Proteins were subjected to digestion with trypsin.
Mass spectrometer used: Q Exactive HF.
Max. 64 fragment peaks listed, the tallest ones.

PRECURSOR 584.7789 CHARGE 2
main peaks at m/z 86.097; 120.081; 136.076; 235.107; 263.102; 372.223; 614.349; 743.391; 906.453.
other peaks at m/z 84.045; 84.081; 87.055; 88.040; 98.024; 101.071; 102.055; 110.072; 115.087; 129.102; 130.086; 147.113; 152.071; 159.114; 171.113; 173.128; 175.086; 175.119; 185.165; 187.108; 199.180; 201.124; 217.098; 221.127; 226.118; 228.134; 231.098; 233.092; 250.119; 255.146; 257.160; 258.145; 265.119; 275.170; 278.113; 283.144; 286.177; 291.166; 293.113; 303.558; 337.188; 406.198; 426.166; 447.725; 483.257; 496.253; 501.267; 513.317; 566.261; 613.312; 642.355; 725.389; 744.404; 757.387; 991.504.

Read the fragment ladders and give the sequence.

Precursor m/z = 584.7789, charge = 2+, neutral mass = 1167.543 Da.

Series: y; read from: C-terminus; start: water plus a proton (19.018):
y1 147.113: +128.095 = K
y2 275.170: +128.057 = Q
y3 372.223: +97.053 = P
y4 501.267: +129.044 = E
y5 614.349: +113.082 = L/I
y6 743.391: +129.042 = E
y7 906.453: +163.062 = Y
What is left from the last y ion to MH+: 262.10 = a gap, perhaps D + F, or M + M

Stepping through the b ions from the N-terminus, beginning from a proton (1.007):
b2 263.102: +262.095 = a gap, perhaps D + F, or M + M
b3 426.166: +163.064 = Y

What the steps support is [262.095 Da]YELEPQK; they leave the rest open. L = Leu or Ile.

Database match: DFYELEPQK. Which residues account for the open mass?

The gap of 262.095 is DF, calculated 262.095.
Its calculated mass is 1167.545 Da, and the precursor gives 1167.543.

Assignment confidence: 99%
Assigned peaks:
mz,ion
84.045,imm E-18
84.081,imm K-17
86.097,imm L/I
88.040,a1
101.071,imm Q
102.055,imm E
120.081,imm F
129.102,y1-18
130.086,y1-17
136.076,imm Y
147.113,y1
226.118,PQ internal
235.107,a2
257.160,y2-18
258.145,y2-17
263.102,b2
265.119,YE-28 internal
275.170,y2
293.113,YE internal
372.223,y3
406.198,YEL internal
426.166,b3
483.257,y4-18
501.267,y4
614.349,y5
743.391,y6
906.453,y7